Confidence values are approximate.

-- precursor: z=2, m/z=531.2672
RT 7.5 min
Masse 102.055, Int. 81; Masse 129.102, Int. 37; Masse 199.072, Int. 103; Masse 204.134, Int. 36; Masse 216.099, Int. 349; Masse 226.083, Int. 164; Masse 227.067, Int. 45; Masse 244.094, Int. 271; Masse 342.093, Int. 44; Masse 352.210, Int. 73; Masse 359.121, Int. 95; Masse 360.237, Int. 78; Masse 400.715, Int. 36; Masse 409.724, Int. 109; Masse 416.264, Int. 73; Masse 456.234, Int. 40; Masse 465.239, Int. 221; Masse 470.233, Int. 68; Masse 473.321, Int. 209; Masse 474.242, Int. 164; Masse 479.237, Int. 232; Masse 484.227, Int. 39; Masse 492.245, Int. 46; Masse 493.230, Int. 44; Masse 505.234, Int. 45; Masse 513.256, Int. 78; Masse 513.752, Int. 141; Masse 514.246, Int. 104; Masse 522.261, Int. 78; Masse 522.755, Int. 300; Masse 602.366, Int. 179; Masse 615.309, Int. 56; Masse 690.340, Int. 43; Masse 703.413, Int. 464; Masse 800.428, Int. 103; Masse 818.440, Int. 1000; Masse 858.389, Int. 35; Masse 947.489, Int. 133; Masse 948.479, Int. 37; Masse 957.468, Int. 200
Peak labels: imm. E (102.06); y1-18 (129.10); y2 (204.13); a2 (216.10); b2-18 (226.08); b2-17 (227.07); b2 (244.09); b3-17 (342.09); y6^2 (352.21); b3 (359.12); y3 (360.24); y7-18^2 (400.72); y7^2 (409.72); y8-18^2 (465.24); y4 (473.32); y8^2 (474.24); prec-18^2 (522.26); prec-17^2 (522.76); y5 (602.37); y6 (703.41); y7-18 (800.43); y7 (818.44); y8 (947.49)
Call: NEDTELRGK, 99%
Elemental formula: C42H72N14O18; Mass error: +4.7 ppm; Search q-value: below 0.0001; Precursor neutral mass: 1060.520 Da

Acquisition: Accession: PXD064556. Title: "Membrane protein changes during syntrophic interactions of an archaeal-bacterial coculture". The study's record names Nitratidesulfovibrio vulgaris str. Hildenborough and Methanococcus maripaludis S2. Recorded for this sample: material: whole cells; medium: CCMA medium, anaerobic, 37 °C; time: stationary phase. Enzyme: trypsin. Acquisition details: instrument Orbitrap Exploris 480, fragmentation HCD.